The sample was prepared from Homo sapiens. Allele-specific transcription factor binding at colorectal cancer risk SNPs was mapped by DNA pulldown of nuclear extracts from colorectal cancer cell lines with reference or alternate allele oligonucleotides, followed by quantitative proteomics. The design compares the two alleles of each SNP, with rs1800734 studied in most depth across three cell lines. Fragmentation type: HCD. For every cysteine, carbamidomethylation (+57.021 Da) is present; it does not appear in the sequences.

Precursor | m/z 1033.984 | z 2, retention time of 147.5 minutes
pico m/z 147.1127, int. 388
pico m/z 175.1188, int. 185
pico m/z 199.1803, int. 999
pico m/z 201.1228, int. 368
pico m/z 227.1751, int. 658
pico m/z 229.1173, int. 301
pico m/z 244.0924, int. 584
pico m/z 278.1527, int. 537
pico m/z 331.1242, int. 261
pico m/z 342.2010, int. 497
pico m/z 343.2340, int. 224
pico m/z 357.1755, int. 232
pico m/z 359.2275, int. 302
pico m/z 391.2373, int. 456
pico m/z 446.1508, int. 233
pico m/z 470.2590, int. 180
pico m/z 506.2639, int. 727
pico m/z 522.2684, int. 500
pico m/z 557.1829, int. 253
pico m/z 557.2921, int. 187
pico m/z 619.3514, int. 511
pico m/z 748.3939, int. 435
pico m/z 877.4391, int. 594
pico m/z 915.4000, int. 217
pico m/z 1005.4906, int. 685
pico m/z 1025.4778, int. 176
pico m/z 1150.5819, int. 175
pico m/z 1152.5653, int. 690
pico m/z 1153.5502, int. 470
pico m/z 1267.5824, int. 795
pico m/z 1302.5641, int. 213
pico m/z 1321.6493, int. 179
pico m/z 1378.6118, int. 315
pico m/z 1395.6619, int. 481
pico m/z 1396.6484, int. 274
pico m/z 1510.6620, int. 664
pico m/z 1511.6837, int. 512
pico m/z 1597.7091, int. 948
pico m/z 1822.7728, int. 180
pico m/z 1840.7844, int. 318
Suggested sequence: LLDQSDQDFQEELDLMK 99%
Modifications: none; Protein: Ras GTPase-activating-like protein IQGAP1 (IQGAP1, P46940); Position in protein: 875-891; Species: Homo sapiens; Stretches of unproven order: none
Ion assignments:
  147.1127 y1+ +K
  278.1527 y2+ +M
  391.2373 y3+ +L
  506.2639 y4+ +D
  619.3514 y5+ +L
  748.3939 y6+ +E
  877.4391 y7+ +E
  1005.4906 y8+ +Q
  1152.5653 y9+ +F
  1267.5824 y10+ +D
  1395.6619 y11+ +Q
  1510.6620 y12+ +D
  1597.7091 y13+ +S
  1840.7844 y15+ +DQ
  227.1751 b2+ +LL
  342.2010 b3+ +D
  470.2590 b4+ +Q
  557.2921 b5+ +S
  915.4000 b8+ +DQD
  1378.6118 y11-NH3+
  1822.7728 y15-H2O+
  1302.5641 b11-NH3+
  199.1803 a2+
  1025.4778 precursor-NH3++
  201.1228 int LD-CO
  229.1173 int LD
  244.0924 int DQ
  331.1242 int DQS
  357.1755 int LDQ
  446.1508 int DQSD